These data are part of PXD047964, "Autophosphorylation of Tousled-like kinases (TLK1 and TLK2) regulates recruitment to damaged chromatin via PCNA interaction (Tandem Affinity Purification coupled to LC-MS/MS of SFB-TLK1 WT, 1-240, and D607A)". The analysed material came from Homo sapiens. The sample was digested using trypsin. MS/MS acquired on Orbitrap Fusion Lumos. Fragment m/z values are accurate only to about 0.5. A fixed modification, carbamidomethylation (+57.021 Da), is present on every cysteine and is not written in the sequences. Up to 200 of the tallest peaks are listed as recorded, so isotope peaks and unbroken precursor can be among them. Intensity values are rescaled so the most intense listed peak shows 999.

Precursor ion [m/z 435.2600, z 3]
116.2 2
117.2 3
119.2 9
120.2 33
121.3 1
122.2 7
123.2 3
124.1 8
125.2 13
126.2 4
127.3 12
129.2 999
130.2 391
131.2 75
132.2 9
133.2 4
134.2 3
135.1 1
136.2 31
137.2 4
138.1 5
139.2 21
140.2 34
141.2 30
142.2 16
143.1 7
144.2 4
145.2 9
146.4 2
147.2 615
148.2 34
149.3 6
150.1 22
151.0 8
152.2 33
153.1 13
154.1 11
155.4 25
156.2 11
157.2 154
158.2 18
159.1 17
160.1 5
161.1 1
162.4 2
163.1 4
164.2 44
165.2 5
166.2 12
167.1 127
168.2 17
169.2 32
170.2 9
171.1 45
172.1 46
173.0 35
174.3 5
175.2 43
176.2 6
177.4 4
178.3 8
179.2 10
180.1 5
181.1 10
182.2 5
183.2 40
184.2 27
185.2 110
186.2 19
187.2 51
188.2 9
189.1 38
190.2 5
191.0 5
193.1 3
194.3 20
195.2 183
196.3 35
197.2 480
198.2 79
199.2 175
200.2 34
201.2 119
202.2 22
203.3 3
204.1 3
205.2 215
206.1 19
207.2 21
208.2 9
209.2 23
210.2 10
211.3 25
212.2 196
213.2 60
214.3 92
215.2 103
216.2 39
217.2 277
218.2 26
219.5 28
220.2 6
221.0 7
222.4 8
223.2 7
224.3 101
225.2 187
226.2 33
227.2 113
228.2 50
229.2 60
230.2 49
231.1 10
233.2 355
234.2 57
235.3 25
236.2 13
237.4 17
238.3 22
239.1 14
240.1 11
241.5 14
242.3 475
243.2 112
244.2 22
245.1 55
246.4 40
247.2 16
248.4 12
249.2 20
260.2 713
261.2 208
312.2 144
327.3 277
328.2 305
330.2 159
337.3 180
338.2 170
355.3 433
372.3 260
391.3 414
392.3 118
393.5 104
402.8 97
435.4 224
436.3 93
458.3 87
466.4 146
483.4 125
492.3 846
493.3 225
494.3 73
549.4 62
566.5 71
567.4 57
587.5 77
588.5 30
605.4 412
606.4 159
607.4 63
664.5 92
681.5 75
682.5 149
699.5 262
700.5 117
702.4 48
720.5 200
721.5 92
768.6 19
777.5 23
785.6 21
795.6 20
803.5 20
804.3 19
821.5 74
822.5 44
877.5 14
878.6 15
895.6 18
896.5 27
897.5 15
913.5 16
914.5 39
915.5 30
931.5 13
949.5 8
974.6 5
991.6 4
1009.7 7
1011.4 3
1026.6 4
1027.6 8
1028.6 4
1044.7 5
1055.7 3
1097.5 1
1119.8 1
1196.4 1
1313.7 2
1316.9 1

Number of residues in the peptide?
A total of 11 residues.

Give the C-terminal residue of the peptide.
K, that is, lysine.

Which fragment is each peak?
y1-H2O = 129.2; y4 = 492.3; y2 = 260.2; y1 = 147.2; b2 or y2-H2O = 242.3; b3 = 355.3; y3 = 391.3; y5 = 605.4; a3 = 327.3; b6 = 699.5; y4 M+1 = 493.3; y6 = 720.5; b2-NH3 = 225.2; b3-H2O = 337.3; y5 M+1 = 606.4; b6-NH3 = 682.5; b4-NH3 or y8-H2O++ = 466.4; b4 = 483.4; y3 M+1 = 392.3; b6 M+1 = 700.5; b2-H2O = 224.3; a2 = 214.3; y6 M+1 = 721.5; y5-H2O = 587.5; b6-H2O = 681.5; y7 = 821.5; b5-H2O = 566.5; y6-H2O = 702.4; y7 M+1 = 822.5; b8-NH3 = 896.5; b8-NH3 M+1 = 897.5

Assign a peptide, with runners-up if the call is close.
KIIQTDLTMLK
ID confidence: secure, 99%
Also possible: none

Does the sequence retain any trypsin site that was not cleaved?
Uncut after K1; total 1.

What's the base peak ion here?
m/z 129.2 = y1-H2O; the last residue (K), charge 1+ after loss of water.